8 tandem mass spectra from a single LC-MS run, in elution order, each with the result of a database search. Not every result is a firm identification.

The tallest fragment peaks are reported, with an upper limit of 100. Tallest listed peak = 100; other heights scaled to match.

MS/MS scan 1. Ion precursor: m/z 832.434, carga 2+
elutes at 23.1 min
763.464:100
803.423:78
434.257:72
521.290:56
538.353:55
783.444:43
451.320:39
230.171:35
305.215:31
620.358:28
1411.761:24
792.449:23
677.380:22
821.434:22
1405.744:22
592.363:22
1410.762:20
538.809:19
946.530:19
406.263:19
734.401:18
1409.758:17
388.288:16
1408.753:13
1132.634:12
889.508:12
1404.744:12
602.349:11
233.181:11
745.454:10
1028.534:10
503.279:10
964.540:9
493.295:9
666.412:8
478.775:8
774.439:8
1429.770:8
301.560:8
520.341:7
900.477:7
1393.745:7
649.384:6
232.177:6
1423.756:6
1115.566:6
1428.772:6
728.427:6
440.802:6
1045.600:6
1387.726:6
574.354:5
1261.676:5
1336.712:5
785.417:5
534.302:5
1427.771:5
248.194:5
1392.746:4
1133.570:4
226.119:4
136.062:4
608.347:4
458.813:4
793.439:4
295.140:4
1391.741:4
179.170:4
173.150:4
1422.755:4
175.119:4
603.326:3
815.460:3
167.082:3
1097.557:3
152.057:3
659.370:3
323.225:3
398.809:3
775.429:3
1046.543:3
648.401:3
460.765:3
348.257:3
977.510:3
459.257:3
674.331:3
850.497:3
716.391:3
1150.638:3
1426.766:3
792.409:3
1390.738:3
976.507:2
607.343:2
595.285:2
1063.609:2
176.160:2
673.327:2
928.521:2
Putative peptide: [TMTpro]-ESVGGS[Phospho]PQSK[TMTpro]
ID confidence: confident
Organism: Mus musculus; Neutral mass: 1662.853 Da
Interpreted peaks: 763.464 = y4 | 803.423 = b6-98 | 434.257 = b1 | 521.290 = b2 | 538.353 = y2 | 783.444 = parent-98^2 | 451.320 = y1 | 305.215 = whole tag | 620.358 = b3 | 677.380 = b4 | 592.363 = a3 | 946.530 = y7-98 | 406.263 = a1 | 734.401 = b5 | 1132.634 = y9-98 | 889.508 = y6-98 | 602.349 = b3-18 | 745.454 = y4-18 | 1028.534 = b8-98 | 503.279 = b2-18 | 493.295 = a2 | 666.412 = y3 | 520.341 = y2-18 | 900.477 = b7-98 | 649.384 = y3-17 | 1115.566 = b9-98 | 1045.600 = y8-98 | 226.119 = PQ internal | 659.370 = b4-18 | 648.401 = y3-18 | 716.391 = b5-18

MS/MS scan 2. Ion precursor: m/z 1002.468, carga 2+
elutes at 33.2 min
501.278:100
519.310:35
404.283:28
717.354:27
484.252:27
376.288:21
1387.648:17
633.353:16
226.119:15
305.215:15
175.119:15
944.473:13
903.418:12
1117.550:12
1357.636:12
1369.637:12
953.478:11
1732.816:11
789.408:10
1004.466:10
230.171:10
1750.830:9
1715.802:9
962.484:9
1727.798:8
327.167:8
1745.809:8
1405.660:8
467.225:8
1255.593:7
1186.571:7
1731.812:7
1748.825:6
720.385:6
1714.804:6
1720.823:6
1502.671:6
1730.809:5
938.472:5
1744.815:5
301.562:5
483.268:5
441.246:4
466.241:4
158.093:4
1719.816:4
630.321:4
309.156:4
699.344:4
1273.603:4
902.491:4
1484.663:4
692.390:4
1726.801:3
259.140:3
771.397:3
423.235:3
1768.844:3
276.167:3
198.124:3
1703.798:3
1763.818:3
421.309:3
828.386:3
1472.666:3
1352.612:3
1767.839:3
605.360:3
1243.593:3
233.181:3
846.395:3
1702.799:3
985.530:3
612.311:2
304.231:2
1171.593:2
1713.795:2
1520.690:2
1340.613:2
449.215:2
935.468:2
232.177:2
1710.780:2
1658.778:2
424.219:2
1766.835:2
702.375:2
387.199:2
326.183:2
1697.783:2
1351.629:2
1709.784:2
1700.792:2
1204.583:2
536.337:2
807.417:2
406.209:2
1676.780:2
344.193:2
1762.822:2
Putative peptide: [TMTpro]-VDNSS[Phospho]LTGESEPQTR
ID confidence: probable
Alternative assignments: [TMTpro]-VDNS[Phospho]SLTGESEPQTR (unlikely)
Too few site-determining ions to place the modification firmly.
Neutral mass: 2002.921 Da
Interpreted peaks for the leading candidate: 501.278 = y4 | 519.310 = b2 | 404.283 = b1 | 717.354 = y6 | 484.252 = y4-17 | 376.288 = a1 | 1387.648 = y13-98 | 633.353 = b3 | 226.119 = PQ internal | 305.215 = whole tag | 175.119 = y1 | 903.418 = y8 | 1117.550 = y10 | 953.478 = parent-98^2 | 789.408 = b5-98 | 1004.466 = y9 | 327.167 = PQT internal | 1186.571 = y11-98 | 720.385 = b4 | 1502.671 = y14-98 | 483.268 = y4-18 | 158.093 = y1-17 | 630.321 = y5 | 309.156 = PQT-18 internal | 699.344 = y6-18 | 1273.603 = y12-98 | 902.491 = b6-98 | 692.390 = a4 | 259.140 = y2-17 | 276.167 = y2 | 198.124 = PQ-28 internal | 828.386 = y7-18 | 605.360 = a3 | 846.395 = y7 | 612.311 = y5-18 | 702.375 = b4-18 | 387.199 = y3-17

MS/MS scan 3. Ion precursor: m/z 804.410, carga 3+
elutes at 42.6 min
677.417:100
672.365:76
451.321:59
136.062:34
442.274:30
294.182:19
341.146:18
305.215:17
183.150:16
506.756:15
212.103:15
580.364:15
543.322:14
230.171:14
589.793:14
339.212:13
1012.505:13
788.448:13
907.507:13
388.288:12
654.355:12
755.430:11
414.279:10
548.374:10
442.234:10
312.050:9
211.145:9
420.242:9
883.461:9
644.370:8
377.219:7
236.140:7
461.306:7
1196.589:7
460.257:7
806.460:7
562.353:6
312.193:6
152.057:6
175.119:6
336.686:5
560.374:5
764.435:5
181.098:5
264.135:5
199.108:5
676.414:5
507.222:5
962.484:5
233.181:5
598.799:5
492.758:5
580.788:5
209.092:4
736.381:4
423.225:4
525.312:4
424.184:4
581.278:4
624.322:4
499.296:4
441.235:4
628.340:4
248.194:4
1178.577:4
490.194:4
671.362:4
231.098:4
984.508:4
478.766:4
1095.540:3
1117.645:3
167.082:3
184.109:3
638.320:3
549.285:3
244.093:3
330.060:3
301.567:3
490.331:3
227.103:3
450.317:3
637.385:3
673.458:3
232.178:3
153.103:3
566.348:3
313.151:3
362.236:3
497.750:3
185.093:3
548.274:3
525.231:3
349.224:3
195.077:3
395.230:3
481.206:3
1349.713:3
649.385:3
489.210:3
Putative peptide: [TMTpro]-HTEPNET[Phospho]TPLTEPEK[TMTpro]
ID confidence: possible
Alternative assignments: [TMTpro]-HTEPNETT[Phospho]PLTEPEK[TMTpro] (unlikely)
Too few site-determining ions to place the modification firmly.
Organism: Mus musculus; Neutral mass: 2410.208 Da
Interpreted peaks for the leading candidate: 677.417 = y3 | 672.365 = b3 | 451.321 = y1 | 442.274 = b1 | 294.182 = TPL-18 internal | 341.146 = EPN internal | 305.215 = whole tag | 183.150 = PL-28 internal | 506.756 = b6^2 | 212.103 = PN internal | 580.364 = y2 | 543.322 = b2 | 339.212 = y3^2 | 1012.505 = b6 | 788.448 = y4-18 | 907.507 = y5 | 654.355 = b3-18 | 414.279 = a1 | 442.234 = b5^2 | 211.145 = PL internal | 883.461 = b5 | 644.370 = a3 | 1196.589 = b8-98 | 806.460 = y4 | 562.353 = y2-18 | 312.193 = TPL internal | 336.686 = b3^2 | 181.098 = TP-18 internal | 199.108 = TP internal | 598.799 = b8-98^2 | 209.092 = EP-18 internal | 525.312 = b2-18 | 441.235 = PLTE internal | 231.098 = TE internal | 984.508 = a6 | 1095.540 = b7-98 | 1117.645 = y7 | 184.109 = PN-28 internal | 244.093 = NE internal | 227.103 = EP internal | 497.750 = b6-18^2 | 548.274 = b7-98^2

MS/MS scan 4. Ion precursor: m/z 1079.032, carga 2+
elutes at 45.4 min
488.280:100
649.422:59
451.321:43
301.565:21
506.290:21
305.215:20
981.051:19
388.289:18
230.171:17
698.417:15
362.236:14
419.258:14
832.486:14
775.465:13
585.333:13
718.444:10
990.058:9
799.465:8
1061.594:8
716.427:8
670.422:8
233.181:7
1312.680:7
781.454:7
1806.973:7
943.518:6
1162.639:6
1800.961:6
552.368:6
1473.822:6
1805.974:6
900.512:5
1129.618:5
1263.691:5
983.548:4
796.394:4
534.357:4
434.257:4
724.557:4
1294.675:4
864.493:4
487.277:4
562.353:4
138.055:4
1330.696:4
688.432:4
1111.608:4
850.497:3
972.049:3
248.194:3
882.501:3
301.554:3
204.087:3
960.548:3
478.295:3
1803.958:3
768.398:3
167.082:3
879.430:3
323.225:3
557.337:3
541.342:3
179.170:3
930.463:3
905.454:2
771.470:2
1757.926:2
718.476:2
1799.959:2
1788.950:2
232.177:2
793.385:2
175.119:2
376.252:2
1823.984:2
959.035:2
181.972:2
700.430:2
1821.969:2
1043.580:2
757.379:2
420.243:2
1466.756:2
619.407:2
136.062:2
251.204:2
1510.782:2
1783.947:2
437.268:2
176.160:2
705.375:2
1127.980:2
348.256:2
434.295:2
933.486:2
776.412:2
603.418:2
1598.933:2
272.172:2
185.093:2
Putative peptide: [TMTpro]-GGS[Phospho]PLTTTQGGS[Phospho]PTK[TMTpro]
ID confidence: confident
Organism: Mus musculus; Neutral mass: 2156.049 Da
Interpreted peaks: 488.280 = b3-98 | 649.422 = y3 | 451.321 = y1 | 305.215 = whole tag | 698.417 = b5-98 | 362.236 = b1 | 419.258 = b2 | 832.486 = y6-98 | 775.465 = y5-98 | 585.333 = b4-98 | 718.444 = y4-98 | 799.465 = b6-98 | 1061.594 = y8-98 | 1162.639 = y9-98 | 552.368 = y2 | 1473.822 = y12-98 | 900.512 = b7-98 | 1129.618 = b9-98 | 1263.691 = y10-98 | 796.394 = b5 | 534.357 = y2-18 | 960.548 = y7-98 | 768.398 = a5 | 879.430 = b6-18 | 930.463 = y6 | 434.295 = y1-17

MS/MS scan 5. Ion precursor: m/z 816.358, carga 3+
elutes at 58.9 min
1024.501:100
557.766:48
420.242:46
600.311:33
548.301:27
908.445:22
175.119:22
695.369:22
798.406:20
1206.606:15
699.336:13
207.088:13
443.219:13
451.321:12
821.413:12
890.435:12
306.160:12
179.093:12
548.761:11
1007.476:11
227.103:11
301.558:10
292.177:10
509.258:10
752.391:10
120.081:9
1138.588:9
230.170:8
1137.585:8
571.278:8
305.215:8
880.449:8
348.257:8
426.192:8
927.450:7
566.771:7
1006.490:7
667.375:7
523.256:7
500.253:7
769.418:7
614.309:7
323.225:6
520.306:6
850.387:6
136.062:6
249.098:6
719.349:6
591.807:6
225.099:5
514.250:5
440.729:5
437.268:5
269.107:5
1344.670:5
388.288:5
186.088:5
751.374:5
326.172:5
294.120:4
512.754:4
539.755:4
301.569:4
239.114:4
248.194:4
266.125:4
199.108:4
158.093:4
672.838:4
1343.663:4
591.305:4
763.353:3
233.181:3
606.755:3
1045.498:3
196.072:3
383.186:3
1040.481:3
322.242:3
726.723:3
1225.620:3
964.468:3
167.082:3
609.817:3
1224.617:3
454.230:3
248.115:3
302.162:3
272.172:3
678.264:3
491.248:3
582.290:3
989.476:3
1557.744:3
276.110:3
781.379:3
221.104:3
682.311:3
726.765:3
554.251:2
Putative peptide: [TMTpro]-DQFGS[Phospho]SHS[Phospho]LPEVQQHMR
ID confidence: likely
Alternative assignments: [TMTpro]-DQFGSS[Phospho]HS[Phospho]LPEVQQHMR (unlikely)
Too few site-determining ions to place the modification firmly.
Organism: Mus musculus; Neutral mass: 2446.052 Da
Interpreted peaks for the leading candidate: 1024.501 = y8 | 420.242 = b1 | 548.301 = b2 | 908.445 = b6-98 | 175.119 = y1 | 695.369 = b3 | 798.406 = y6 | 1206.606 = y10-98 | 699.336 = y5 | 207.088 = SH-18 internal | 443.219 = y3 | 821.413 = b5-98 | 306.160 = y2 | 1007.476 = y8-17 | 227.103 = PE internal | 752.391 = b4 | 120.081 = immonium F | 1138.588 = y9 iso1 | 1137.585 = y9 | 571.278 = y4 | 305.215 = whole tag | 426.192 = y3-17 | 927.450 = y7 | 1006.490 = y8-18 | 667.375 = a3 | 523.256 = b7-98^2 | 520.306 = a2 | 719.349 = PEVQQH internal | 225.099 = SH internal | 269.107 = HM internal | 1344.670 = y11-98 iso1 | 326.172 = PEV internal | 512.754 = y8^2 | 266.125 = QH internal | 199.108 = PE-28 internal | 158.093 = y1-17 | 1343.663 = y11-98 | 606.755 = b8-98^2 | 1045.498 = b7-98 | 454.230 = PEVQ internal | 582.290 = PEVQQ internal | 781.379 = y6-17 | 682.311 = y5-17 | 554.251 = y4-17

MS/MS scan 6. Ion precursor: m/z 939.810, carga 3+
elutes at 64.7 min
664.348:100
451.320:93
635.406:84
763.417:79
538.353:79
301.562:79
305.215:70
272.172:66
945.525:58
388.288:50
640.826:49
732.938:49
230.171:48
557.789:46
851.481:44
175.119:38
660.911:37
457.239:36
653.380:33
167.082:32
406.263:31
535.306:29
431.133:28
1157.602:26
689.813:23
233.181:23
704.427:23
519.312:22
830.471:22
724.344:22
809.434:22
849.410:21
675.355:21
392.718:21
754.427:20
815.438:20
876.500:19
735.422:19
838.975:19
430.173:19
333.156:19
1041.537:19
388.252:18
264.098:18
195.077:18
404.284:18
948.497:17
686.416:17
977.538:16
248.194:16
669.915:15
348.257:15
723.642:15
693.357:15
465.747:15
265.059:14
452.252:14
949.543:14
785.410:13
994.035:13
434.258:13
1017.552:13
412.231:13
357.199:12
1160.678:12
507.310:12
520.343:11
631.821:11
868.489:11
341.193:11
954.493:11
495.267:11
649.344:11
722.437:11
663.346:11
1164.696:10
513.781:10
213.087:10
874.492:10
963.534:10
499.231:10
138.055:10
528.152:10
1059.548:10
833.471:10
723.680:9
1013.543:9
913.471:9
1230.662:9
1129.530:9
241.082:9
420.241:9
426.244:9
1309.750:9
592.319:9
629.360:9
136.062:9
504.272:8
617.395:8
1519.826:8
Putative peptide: [TMTpro]-TEEVLS[Phospho]PDGS[Phospho]PSK[TMTpro]SPSK[TMTpro]
ID confidence: possible
Alternative assignments: [TMTpro]-TEEVLS[Phospho]PDGSPSK[TMTpro]S[Phospho]PSK[TMTpro] (unlikely); [TMTpro]-TEEVLS[Phospho]PDGSPS[Phospho]K[TMTpro]SPSK[TMTpro] (unlikely)
Too few site-determining ions to place the modification firmly.
Organism: Mus musculus; Neutral mass: 2816.408 Da
Interpreted peaks for the leading candidate: 664.348 = b3 | 451.320 = y1 | 635.406 = y3 | 763.417 = b4 | 538.353 = y2 | 305.215 = whole tag | 945.525 = b6-98 | 732.938 = y9-98^2 | 660.911 = y7-18^2 | 406.263 = b1 | 535.306 = b2 | 1157.602 = b8-98 | 704.427 = y4-18 | 876.500 = b5 | 735.422 = a4 | 838.975 = y11-98^2 | 669.915 = y7^2 | 507.310 = a2 | 520.343 = y2-18 | 722.437 = y4 | 617.395 = y3-18

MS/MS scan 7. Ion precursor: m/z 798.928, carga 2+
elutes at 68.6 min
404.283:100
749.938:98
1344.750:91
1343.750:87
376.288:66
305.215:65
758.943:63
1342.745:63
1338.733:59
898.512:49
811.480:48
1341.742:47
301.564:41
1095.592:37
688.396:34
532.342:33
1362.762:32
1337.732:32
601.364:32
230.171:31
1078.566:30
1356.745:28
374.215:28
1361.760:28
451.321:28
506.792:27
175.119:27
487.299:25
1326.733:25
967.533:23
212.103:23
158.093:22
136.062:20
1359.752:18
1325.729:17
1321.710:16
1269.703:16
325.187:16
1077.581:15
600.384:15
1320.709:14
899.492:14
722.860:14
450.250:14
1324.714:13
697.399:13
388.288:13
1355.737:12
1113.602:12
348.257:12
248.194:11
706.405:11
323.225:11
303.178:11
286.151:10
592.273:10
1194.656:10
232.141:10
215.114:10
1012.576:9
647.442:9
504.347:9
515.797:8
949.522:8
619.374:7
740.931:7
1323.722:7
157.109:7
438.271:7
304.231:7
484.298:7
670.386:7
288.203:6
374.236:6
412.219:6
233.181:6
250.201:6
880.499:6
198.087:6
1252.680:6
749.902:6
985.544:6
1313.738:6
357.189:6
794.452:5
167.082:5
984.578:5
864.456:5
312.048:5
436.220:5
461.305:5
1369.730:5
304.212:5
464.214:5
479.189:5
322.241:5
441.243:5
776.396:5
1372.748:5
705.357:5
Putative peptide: [TMTpro]-VQSS[Phospho]PNLLAAGR
ID confidence: probable
Alternative assignments: [TMTpro]-VQS[Phospho]SPNLLAAGR (unlikely)
Too few site-determining ions to place the modification firmly.
Organism: Mus musculus; Neutral mass: 1595.841 Da
Interpreted peaks for the leading candidate: 404.283 = b1 | 749.938 = parent-98^2 | 376.288 = a1 | 305.215 = whole tag | 811.480 = y8 | 1095.592 = y11-98 | 688.396 = b4-98 | 532.342 = b2 | 601.364 = b3-18 | 374.215 = y4 | 175.119 = y1 | 487.299 = y5 | 967.533 = y10-98 | 158.093 = y1-17 | 325.187 = PNL internal | 600.384 = y6 | 899.492 = b6-98 | 697.399 = y7-17 | 303.178 = y3 | 286.151 = y3-17 | 232.141 = y2 | 215.114 = y2-17 | 1012.576 = b7-98 | 504.347 = a2 | 619.374 = b3 | 157.109 = y1-18 | 438.271 = PNLL internal | 880.499 = y9-98 | 357.189 = y4-17 | 794.452 = y8-17

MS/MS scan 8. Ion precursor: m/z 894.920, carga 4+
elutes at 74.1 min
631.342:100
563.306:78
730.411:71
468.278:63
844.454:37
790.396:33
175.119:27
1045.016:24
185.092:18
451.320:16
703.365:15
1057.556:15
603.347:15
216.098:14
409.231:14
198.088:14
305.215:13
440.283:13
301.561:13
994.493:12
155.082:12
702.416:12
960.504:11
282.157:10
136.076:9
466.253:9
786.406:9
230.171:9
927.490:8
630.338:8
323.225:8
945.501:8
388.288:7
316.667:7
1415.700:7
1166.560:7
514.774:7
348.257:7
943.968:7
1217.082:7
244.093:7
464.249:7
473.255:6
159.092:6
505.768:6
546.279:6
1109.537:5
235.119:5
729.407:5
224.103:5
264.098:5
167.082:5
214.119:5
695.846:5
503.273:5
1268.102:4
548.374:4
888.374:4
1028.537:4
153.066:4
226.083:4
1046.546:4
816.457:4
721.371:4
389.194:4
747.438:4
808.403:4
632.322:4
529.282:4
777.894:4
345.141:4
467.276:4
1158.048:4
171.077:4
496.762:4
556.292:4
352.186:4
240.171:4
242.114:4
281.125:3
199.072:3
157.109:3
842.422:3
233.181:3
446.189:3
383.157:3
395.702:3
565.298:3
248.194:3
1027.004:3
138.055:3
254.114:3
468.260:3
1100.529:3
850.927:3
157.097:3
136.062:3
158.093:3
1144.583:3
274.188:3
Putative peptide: [TMTpro]-YYVNTTTNETTWERPSSSPGISAS[Phospho]PGPHR
ID confidence: probable
Organism: Mus musculus; Neutral mass: 3575.651 Da
Interpreted peaks: 631.342 = b2 | 563.306 = y5 | 730.411 = b3 | 468.278 = b1 | 844.454 = b4 | 790.396 = y8-98 | 175.119 = y1 | 1045.016 = y20-98^2 | 185.092 = PS internal | 703.365 = y7-98 | 1057.556 = y11-98 | 603.347 = a2 | 216.098 = NT internal | 409.231 = y3 | 198.088 = NT-18 internal | 305.215 = whole tag | 440.283 = a1 | 994.493 = y19-98^2 | 155.082 = PG internal | 702.416 = a3 | 960.504 = y10-98 | 282.157 = y5^2 | 136.076 = immonium Y | 466.253 = y4 | 786.406 = y16-98^2 | 927.490 = b5-18 | 945.501 = b5 | 316.667 = y6-98^2 | 1415.700 = y15-98 | 1166.560 = y22-98^2 | 943.968 = y18-98^2 | 1217.082 = y23-98^2 | 244.093 = NE internal | 159.092 = immonium W | 546.279 = y5-17 | 1109.537 = y21-98^2 | 235.119 = PH internal | 224.103 = SPG-18 internal | 167.082 = PS-18 internal | 214.119 = VN internal | 888.374 = y8 | 1028.537 = b6-18 | 226.083 = NE-18 internal | 1046.546 = b6 | 816.457 = a4 | 389.194 = PGPH internal | 632.322 = y6-98 | 529.282 = y11-98^2 | 345.141 = TNE internal | 352.186 = y7-98^2 | 242.114 = SPG internal | 157.109 = y1-18 | 446.189 = TTNE internal | 395.702 = y8-98^2 | 850.927 = y17-98^2 | 157.097 = PS-28 internal | 158.093 = y1-17 | 1144.583 = y12-98

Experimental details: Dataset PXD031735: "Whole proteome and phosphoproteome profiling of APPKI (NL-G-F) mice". Derived from Mus musculus. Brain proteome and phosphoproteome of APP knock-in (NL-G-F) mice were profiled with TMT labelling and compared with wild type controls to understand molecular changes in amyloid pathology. The sample: material: brain. The enzyme used for digestion was trypsin. Spectra from Q Exactive HF, fragmentation method HCD.